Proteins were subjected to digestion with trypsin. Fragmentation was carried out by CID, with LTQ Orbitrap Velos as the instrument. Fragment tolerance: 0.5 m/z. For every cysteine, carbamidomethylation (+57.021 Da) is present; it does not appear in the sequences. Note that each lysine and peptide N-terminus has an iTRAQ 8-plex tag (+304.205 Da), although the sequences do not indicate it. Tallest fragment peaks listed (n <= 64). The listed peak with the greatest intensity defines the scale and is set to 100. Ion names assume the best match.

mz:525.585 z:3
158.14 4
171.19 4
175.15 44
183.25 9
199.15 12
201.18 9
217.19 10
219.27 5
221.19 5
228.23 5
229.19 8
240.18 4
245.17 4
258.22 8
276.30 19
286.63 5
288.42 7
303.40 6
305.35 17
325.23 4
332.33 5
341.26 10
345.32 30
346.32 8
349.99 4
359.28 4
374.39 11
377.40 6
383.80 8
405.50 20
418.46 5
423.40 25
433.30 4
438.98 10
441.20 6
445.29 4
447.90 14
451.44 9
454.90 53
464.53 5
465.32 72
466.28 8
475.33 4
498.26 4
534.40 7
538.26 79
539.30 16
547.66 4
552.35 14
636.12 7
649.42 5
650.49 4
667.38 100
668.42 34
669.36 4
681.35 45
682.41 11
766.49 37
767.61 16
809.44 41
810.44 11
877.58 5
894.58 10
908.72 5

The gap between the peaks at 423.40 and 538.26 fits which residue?
The peaks are 114.86 apart, matching aspartate (D) with residue mass 115.03.

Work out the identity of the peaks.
[(158.14, "y1-NH3"), (175.15, "y1"), (258.22, "y2-H2O"), (276.30, "y2"), (341.26, "b3^2+"), (383.80, "y6^2+"), (405.50, "b4^2+"), (423.40, "y3"), (438.98, "y7-H2O^2+"), (447.90, "y7^2+"), (454.90, "b5^2+"), (465.32, "b1"), (466.28, "b1 iso1"), (534.40, "b2-H2O"), (538.26, "y4"), (539.30, "y4 iso1"), (552.35, "b2"), (667.38, "y5"), (668.42, "y5 iso1"), (681.35, "b3"), (682.41, "b3 iso1"), (766.49, "y6"), (767.61, "y6 iso1"), (809.44, "b4"), (810.44, "b4 iso1"), (894.58, "y7")]

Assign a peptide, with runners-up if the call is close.
1) CSEQVEDFTR 99%

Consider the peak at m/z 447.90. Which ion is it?
m/z 447.90 is due to y7^2+, that is, the last 7 residues (QVEDFTR), charge 2+.